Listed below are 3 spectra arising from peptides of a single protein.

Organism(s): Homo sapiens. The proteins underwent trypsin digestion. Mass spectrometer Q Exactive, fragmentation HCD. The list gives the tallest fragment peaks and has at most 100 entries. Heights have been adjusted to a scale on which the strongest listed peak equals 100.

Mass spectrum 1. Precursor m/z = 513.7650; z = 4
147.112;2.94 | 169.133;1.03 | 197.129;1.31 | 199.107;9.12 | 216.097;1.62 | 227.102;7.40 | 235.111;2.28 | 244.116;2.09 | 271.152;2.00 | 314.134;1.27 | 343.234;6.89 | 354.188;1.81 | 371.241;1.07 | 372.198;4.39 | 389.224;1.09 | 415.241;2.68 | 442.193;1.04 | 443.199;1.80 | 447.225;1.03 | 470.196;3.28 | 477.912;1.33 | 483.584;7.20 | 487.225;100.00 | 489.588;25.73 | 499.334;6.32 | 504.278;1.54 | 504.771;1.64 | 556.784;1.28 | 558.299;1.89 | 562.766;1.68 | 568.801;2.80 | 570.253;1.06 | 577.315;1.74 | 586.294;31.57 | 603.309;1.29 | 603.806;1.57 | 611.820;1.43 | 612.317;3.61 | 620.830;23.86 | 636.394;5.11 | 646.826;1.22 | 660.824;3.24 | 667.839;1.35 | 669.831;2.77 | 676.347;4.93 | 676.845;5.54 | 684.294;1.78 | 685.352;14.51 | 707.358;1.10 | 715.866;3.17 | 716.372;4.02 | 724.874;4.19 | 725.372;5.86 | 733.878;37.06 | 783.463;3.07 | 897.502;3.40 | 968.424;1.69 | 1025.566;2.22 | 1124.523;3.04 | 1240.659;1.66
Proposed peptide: RNTDVPESQQNFHRPVK
Probability: 0.99
Close rivals: none close
Ions assigned: 487.23 [b4] | 733.88 [y12++] | 586.29 [b5] | 489.59 [y12+++] | 620.83 [y10++] | 685.35 [y11++] | 199.11 [internal PE-CO] | 227.10 [internal PE] | 343.23 [y3] | 499.33 [y4] | 725.37 [y12-H2O++ iso1] | 676.85 [y11-NH3++] | 636.39 [y5] | 676.35 [y11-H2O++] | 372.20 [b3] | 724.87 [y12-H2O++] | 612.32 [y10-NH3++] | 897.50 [y7] | 470.20 [b4-NH3] | 783.46 [y6] | 147.11 [y1] | 568.80 [y9-NH3++] | 235.11 [b4-H2O++] | 1025.57 [y8] | 244.12 [b4++] | 271.15 [b2] | 558.30 [a5] | 354.19 [b3-H2O] | 684.29 [internal PESQQN] | 577.32 [y9++] | 1240.66 [y10] | 504.77 [y8-NH3++] | 216.10 [internal NT] | 611.82 [y10-H2O++] | 197.13 [internal VP] | 314.13 [internal PES] | 570.25 [internal PESQQ] | 442.19 [internal PESQ] | 169.13 [internal VP-CO]

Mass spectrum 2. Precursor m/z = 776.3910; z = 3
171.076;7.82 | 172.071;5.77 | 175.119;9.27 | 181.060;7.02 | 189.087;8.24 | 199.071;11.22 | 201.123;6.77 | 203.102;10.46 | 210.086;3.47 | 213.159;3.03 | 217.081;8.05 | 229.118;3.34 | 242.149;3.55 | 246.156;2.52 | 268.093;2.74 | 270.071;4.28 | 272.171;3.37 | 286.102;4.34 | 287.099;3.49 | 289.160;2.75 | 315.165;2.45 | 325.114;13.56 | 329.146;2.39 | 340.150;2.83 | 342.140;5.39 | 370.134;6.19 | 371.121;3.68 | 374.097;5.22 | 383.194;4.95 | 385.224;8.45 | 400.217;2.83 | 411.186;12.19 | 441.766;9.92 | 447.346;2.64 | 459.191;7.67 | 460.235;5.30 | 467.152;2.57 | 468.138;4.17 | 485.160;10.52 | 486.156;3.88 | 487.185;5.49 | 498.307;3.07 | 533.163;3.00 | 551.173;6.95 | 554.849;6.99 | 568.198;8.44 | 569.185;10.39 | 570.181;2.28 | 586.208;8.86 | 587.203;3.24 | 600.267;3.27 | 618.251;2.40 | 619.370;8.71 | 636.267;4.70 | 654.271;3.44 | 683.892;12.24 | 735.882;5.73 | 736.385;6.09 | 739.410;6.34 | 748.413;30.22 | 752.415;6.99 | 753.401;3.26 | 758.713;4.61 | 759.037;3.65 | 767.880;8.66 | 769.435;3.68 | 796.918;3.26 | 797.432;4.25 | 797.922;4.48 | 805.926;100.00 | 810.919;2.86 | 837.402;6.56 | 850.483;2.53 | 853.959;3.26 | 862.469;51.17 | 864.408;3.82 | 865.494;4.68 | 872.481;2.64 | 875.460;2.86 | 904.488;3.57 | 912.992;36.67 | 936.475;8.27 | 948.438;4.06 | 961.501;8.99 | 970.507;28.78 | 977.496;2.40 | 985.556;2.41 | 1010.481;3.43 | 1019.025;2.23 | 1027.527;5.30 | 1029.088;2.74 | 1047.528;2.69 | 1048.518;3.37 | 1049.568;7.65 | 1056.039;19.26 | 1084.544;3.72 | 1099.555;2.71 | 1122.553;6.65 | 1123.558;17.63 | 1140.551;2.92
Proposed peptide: ESGNDTIDEEELILPNRNLR
Probability: 0.99
Close rivals: none close
Ions assigned: 805.93 [y13++] | 862.47 [y14++] | 912.99 [y15++] | 748.41 [y12++] | 970.51 [y16++] | 1056.04 [y18++] | 683.89 [y11++] | 199.07 [b2-H2O] | 485.16 [b5-H2O] | 441.77 [y7++] | 175.12 [y1] | 961.50 [y16-H2O++] | 586.21 [b6-H2O] | 619.37 [y10++] | 385.22 [y6++] | 189.09 [a2] | 217.08 [b2] | 554.85 [y9++] | 752.42 [y6-NH3] | 201.12 [internal ID-CO] | 739.41 [y12-H2O++] | 370.13 [b4-H2O] | 172.07 [internal GN] | 1027.53 [y17++] | 865.49 [y7-NH3] | 769.44 [y6] | 371.12 [b4-NH3] | 287.10 [internal GND] | 229.12 [internal ID] | 796.92 [y13-H2O++] | 853.96 [y14-NH3++] | 498.31 [y8++] | 1099.56 [y19++] | 1047.53 [y18-NH3++]

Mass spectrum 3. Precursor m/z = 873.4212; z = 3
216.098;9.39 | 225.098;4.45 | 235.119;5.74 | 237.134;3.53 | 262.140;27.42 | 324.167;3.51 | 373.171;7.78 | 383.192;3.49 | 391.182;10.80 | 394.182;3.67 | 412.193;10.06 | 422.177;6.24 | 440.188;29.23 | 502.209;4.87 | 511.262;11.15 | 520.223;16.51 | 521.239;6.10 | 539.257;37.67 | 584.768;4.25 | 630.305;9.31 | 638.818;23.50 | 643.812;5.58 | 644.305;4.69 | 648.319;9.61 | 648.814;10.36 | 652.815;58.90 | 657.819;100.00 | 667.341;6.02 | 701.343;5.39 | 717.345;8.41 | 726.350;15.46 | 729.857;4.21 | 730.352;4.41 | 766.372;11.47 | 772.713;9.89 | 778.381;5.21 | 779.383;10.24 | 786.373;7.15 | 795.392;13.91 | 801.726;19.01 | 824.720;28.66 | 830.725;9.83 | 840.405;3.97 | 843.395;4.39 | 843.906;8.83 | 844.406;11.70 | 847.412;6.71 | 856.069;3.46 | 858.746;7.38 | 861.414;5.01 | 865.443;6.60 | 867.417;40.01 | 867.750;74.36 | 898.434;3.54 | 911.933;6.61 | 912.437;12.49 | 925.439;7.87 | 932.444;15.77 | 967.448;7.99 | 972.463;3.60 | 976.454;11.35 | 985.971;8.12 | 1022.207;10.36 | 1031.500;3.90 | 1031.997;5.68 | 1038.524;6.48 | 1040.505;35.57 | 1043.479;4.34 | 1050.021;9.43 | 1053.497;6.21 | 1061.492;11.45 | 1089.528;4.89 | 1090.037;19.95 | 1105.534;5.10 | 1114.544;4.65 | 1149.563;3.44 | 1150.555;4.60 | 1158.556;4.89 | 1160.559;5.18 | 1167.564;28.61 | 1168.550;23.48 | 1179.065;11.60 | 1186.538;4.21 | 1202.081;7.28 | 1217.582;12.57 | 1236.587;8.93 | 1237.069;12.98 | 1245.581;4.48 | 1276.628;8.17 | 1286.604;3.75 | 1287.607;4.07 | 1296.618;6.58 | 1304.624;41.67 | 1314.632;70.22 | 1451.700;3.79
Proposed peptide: TNSHVKEELEHPGVEHFKEEDK
Probability: 0.99
Close rivals: none close
Ions assigned: 657.82 [y11++] | 867.75 [prec-NH3+++] | 1314.63 [y11] | 652.82 [b11++] | 1304.62 [b11] | 867.42 [prec-H2O+++] | 539.26 [b5] | 1040.51 [y17++] | 440.19 [b4] | 1167.56 [b10] | 262.14 [y2] | 1090.04 [y18++] | 801.73 [y20+++] | 520.22 [y4] | 932.44 [y7] | 726.35 [y12++] | 795.39 [y6] | 1217.58 [y10] | 912.44 [b16++] | 844.41 [b15++ iso1] | 1179.07 [b20++] | 1061.49 [y8] | 976.45 [y16++] | 511.26 [a5] | 391.18 [y3] | 648.81 [y11-H2O++] | 779.38 [b14++] | 412.19 [a4] | 772.71 [y19+++] | 648.32 [y5] | 1050.02 [b18++] | 216.10 [b2] | 630.31 [y5-H2O] | 1236.59 [b21++] | 843.91 [b15++] | 717.35 [y12-H2O++] | 1276.63 [a11] | 985.97 [b17++] | 967.45 [y16-H2O++] | 925.44 [b8] | 373.17 [y3-H2O] | 1202.08 [y20++] | 847.41 [y14++] | 911.93 [y15++] | 1296.62 [y11-H2O] | 1038.52 [b9] | 422.18 [b4-H2O] | 235.12 [internal HP] | 1032.00 [y17-NH3++] | 643.81 [b11-H2O++] | 701.34 [b12++] | 778.38 [b7-H2O] | 1160.56 [y9] | 1105.53 [b19-H2O++] | 1158.56 [y19++] | 502.21 [y4-H2O] | 644.31 [b11-NH3++] | 1114.54 [b19++] | 225.10 [internal SH] | 1043.48 [y8-H2O] | 729.86 [b13++] | 1287.61 [b11-NH3] | 1031.50 [y17-H2O++] | 1451.70 [y12] | 1286.60 [b11-H2O] | 237.13 [internal HV] | 324.17 [internal SHV] | 383.19 [internal PGVE] | 1149.56 [b10-H2O]

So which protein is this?
PHD finger protein 3 (PHF3, Q92576).